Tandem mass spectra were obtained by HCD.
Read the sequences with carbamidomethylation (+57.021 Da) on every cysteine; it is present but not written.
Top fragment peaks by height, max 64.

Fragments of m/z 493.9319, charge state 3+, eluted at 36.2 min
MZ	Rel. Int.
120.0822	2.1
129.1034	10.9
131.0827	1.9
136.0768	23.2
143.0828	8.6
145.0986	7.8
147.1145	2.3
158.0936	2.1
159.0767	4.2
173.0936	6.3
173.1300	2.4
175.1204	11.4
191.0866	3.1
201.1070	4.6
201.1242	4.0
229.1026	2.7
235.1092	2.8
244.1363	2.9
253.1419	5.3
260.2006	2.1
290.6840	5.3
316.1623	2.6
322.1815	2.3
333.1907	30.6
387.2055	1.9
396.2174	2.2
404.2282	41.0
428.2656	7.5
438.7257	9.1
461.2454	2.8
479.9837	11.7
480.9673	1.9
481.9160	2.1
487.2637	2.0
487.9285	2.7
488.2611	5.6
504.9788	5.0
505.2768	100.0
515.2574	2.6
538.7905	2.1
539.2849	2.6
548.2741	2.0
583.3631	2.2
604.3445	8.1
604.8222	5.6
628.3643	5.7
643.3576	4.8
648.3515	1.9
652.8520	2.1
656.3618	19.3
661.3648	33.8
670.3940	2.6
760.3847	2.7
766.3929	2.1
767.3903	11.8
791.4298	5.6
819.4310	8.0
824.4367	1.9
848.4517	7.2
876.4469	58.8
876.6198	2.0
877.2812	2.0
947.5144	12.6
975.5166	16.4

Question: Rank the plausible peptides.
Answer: GTIRPMYGVTASAR (near certain, 99%)

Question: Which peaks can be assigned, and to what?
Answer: 131.08 a2 | 136.08 imm Y | 145.10 internal TA-CO | 158.09 y1-NH3 | 159.08 b2 | 173.09 internal TA | 173.13 internal VT-CO | 175.12 y1 | 201.11 internal PM-CO | 201.12 internal VT | 229.10 internal PM | 244.14 y5-H2O²⁺ | 253.14 y5²⁺ | 316.16 y3-NH3 | 322.18 y7-H2O²⁺ | 333.19 y3 | 387.21 y4-NH3 | 404.23 y4 | 428.27 b4 | 438.73 b8²⁺ | 487.26 y5-H2O | 487.93 parent-H2O³⁺ | 488.26 b9²⁺ | 505.28 y5 | 538.79 b10²⁺ | 604.34 y6 | 604.82 y11²⁺ | 628.36 a6 | 643.36 y7-H2O | 652.85 y12-NH3²⁺ | 656.36 b6 | 661.36 y7 | 791.43 a7 | 819.43 b7 | 824.44 y8 | 848.45 a8 | 876.45 b8 | 947.51 a9 | 975.52 b9